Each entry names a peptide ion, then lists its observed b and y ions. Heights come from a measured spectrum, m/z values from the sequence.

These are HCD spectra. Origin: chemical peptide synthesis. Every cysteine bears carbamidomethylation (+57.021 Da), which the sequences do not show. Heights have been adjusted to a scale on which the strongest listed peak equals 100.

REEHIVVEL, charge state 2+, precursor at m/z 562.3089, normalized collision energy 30
132.102	5	y_1
261.145	8	y_2
276.630	15	b_4++
333.172	73	b_5++
360.213	6	y_3
382.706	100	b_6++
415.194	3	b_3
432.240	47	b_7++
459.281	1	y_4
496.762	44	b_8++
552.253	52	b_4
665.337	38	b_5
764.405	51	b_6
863.473	24	b_7
992.516	6	b_8

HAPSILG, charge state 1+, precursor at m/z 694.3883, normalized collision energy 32
189.123	7	y_2
209.103	100	b_2
302.207	9	y_3
389.239	3	y_4
393.188	8	b_4
486.292	91	y_5
506.272	18	b_5
557.329	10	y_6
619.356	16	b_6

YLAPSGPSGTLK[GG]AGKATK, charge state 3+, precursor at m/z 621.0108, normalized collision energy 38
147.113	23	y_1
248.160	19	y_2
277.155	100	b_2
319.198	21	y_3
348.192	7	b_3
409.248	6	y_7++
504.314	29	y_5
544.825	8	y_10++
575.351	49	y_6
588.341	8	y_11++
636.867	33	y_12++
665.378	34	y_13++
708.894	29	y_14++
757.420	48	y_15++
792.939	20	y_16++
817.489	29	y_7
930.573	15	y_8
1031.621	17	y_9
1088.642	20	y_10
1175.674	16	y_11
1272.727	12	y_12
1329.749	12	y_13
1416.781	14	y_14

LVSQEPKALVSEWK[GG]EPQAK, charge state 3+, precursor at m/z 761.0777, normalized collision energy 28
147.113	16	y_1
213.160	34	b_2
218.150	13	y_2
407.725	4	y_6++
443.261	50	y_4
500.764	24	y_7++
557.293	12	b_5
572.304	29	y_5
608.801	14	y_9++
814.442	44	y_6
853.478	19	b_8
855.465	10	b_14++
862.970	33	y_14++
919.986	8	b_15++
927.491	14	y_15++
966.562	17	b_9
991.521	7	y_16++
1000.521	32	y_7
1035.037	100	y_17++
1065.630	11	b_10
1084.571	14	y_18++
1129.564	14	y_8
1216.596	31	y_9
1281.705	17	b_12